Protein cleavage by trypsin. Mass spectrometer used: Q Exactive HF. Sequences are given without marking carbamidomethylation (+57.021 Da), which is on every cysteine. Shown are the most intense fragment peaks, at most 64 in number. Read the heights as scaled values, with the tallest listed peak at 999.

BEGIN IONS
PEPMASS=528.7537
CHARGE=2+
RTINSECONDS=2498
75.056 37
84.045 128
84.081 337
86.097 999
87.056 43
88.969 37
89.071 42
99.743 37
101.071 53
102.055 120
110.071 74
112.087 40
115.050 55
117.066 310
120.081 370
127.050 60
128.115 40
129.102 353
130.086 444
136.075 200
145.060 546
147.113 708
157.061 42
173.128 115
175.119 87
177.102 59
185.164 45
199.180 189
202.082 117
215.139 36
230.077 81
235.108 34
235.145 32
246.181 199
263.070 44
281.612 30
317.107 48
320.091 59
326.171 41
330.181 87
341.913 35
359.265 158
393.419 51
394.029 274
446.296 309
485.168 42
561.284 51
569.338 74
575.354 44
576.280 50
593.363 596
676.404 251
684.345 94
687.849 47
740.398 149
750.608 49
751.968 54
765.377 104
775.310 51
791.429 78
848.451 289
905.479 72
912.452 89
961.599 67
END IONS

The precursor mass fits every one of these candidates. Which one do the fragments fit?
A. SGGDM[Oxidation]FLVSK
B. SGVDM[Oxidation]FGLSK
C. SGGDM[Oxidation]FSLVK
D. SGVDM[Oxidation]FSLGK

The peptide is SGGDM[Oxidation]FSLVK (C). Matched ions (b and y): 8 for A, 3 for B, 10 for C and 3 for D.

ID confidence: 0.99
Peak annotations:
84.081	imm K-NH3
86.097	imm L/I
87.056	internal GG-CO
115.050	internal GG
117.066	a2
120.081	imm F
127.050	b2-H2O
129.102	y1-H2O
130.086	y1-NH3
145.060	b2
147.113	y1
202.082	b3
230.077	internal GGD
235.108	internal FS
246.181	y2
263.070	internal DM[Oxidation]
317.107	b4
320.091	internal GDM[Oxidation]
359.265	y3
446.296	y4
575.354	y5-H2O
593.363	y5
676.404	y6-CH4SO
740.398	y6
791.429	y7-CH4SO
848.451	y8-CH4SO
912.452	y8